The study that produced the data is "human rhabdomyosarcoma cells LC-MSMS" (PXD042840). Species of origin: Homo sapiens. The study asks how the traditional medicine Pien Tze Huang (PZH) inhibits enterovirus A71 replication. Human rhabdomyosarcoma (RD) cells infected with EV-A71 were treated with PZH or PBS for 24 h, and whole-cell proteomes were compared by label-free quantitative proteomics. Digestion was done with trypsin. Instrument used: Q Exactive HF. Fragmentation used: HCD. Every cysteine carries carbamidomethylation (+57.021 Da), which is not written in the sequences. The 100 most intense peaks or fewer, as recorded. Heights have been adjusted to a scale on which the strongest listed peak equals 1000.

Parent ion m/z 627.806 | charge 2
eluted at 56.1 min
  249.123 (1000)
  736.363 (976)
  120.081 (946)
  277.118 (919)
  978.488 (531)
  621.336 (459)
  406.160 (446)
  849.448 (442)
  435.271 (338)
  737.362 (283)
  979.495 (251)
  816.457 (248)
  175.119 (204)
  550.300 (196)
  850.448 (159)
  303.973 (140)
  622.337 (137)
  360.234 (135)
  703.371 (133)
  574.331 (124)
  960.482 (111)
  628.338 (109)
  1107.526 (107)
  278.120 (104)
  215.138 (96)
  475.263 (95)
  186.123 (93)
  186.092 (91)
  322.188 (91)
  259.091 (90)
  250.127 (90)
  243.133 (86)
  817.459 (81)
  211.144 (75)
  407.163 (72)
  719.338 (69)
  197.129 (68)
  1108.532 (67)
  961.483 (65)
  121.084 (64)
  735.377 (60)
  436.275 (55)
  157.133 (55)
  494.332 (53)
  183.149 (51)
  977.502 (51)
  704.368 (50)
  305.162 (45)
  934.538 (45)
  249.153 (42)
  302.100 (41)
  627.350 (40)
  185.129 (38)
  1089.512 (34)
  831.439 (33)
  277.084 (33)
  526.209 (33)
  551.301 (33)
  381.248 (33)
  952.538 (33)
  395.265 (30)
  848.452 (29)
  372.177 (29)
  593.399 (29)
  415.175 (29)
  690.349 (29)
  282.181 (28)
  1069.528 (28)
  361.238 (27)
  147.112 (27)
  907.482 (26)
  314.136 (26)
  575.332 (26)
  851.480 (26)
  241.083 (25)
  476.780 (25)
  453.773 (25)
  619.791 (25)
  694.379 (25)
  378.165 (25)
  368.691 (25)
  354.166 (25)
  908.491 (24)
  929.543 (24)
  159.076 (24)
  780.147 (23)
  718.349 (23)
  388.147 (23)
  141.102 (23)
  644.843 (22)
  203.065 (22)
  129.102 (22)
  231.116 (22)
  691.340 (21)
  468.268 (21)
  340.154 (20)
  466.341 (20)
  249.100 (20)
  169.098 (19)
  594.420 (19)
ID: FEELN[+0.9840]ADLFR [firm]
Mods: deamidation on N5 | Molecular formula: C57H83N13O19 | Cleavages seen: 9 of 9 | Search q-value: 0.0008 | Neutral mass: 1253.597 Da
What each peak is:
| m/z | ion |
|---|---|
| 120.081 | imm(F) |
| 121.084 | imm(F) isotope |
| 175.119 | y1 |
| 215.138 | internal-EL-CO |
| 241.083 | internal-EE-H2O |
| 243.133 | internal-EL |
| 249.123 | a2 |
| 250.127 | a2 isotope |
| 259.091 | internal-EE |
| 277.118 | b2 |
| 278.120 | b2 isotope |
| 302.100 | internal-N[+0.9840]AD |
| 305.162 | y2-NH3 |
| 322.188 | y2 |
| 354.166 | internal-EEL-H2O |
| 372.177 | internal-EEL |
| 378.165 | a3 |
| 388.147 | b3-H2O |
| 406.160 | b3 |
| 407.163 | b3 isotope |
| 435.271 | y3 |
| 436.275 | y3 isotope |
| 550.300 | y4 |
| 551.301 | y4 isotope |
| 621.336 | y5 |
| 622.337 | y5 isotope |
| 718.349 | y6-H2O |
| 719.338 | y6-NH3 |
| 736.363 | y6 |
| 737.362 | y6 isotope |
| 831.439 | y7-H2O |
| 849.448 | y7 |
| 850.448 | y7 isotope |
| 960.482 | y8-H2O |
| 961.483 | y8-H2O isotope |
| 978.488 | y8 |
| 979.495 | y8 isotope |
| 1089.512 | y9-H2O |
| 1107.526 | y9 |
| 1108.532 | y9 isotope |